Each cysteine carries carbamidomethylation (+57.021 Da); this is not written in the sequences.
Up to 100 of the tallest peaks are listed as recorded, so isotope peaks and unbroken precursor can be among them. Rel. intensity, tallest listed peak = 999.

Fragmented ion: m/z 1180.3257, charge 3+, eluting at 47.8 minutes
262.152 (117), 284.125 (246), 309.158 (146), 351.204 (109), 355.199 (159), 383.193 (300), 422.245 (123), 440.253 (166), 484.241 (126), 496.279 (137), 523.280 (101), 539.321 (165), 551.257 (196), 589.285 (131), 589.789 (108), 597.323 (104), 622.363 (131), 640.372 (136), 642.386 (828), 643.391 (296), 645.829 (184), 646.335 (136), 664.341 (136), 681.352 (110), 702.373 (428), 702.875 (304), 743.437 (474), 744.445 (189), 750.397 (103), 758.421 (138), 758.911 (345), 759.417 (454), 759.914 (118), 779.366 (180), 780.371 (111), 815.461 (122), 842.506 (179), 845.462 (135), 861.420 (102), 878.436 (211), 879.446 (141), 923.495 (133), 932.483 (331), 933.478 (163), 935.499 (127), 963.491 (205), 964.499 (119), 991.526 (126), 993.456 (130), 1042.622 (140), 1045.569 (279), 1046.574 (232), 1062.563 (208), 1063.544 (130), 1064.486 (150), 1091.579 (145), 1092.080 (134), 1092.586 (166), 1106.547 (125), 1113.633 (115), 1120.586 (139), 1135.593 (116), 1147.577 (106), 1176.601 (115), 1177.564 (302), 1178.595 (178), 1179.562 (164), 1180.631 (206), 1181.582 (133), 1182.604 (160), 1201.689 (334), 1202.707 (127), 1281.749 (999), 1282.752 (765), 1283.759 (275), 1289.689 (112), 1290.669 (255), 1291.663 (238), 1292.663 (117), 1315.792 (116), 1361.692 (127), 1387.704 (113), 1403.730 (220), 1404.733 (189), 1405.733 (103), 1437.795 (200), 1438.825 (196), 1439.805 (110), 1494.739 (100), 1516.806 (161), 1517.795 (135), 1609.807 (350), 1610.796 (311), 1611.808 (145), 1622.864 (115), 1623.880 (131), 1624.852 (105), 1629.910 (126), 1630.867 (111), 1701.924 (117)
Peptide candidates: {"LLLADENGHVGGINLLAAGAMAGVPAASLVTPADVIK": "strong"}
Elemental formula: C157H264N42O48S
Precursor mass error: +9.1 ppm
Species: Cavia porcellus
Observed mass: 3537.955 Da
Ion assignments:
642.386  y6+
743.437  y7+ +T
842.506  y8+ +V
1042.622  y10+ +SL
1281.749  y13+ +PAA
963.491  b9+
1062.563  b10+ +V
1176.601  b12+ +GG
1289.689  b13+ +I
1403.730  b14+ +N
702.373  b14++
1516.806  b15+ +L
758.911  b15++
1629.910  b16+ +L
815.461  b16++
1622.864  y17-NH3+
1201.689  y26-H2O++
523.280  b10-NH3++
750.397  b15-NH3++
1120.586  b24-H2O++
935.499  a9+
284.125  internal PAD
383.193  internal PADV
440.253  internal PAASL
496.279  internal PADVI
539.321  internal PAASLV
643.391  y6+ isotope
702.875  b14++ isotope
744.445  y7+ isotope
759.417  b15++ isotope
759.914  b15++ 2nd isotope
964.499  b9+ isotope
1282.752  y13+ isotope
1283.759  y13+ 2nd isotope
1404.733  b14+ isotope
1405.733  b14+ 2nd isotope
1623.880  y17-NH3+ isotope

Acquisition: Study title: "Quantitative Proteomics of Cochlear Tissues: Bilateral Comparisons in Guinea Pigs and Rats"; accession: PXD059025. Species listed for the study: Rattus norvegicus and Cavia porcellus. Recorded for this sample: run type: fraction series; material: cochlea (whole tissue); health: healthy; extract: SDS-PAGE in-gel trypsin digest; fraction: gel slice 4. Digested with trypsin. Instrument and fragmentation method: Q Exactive, HCD.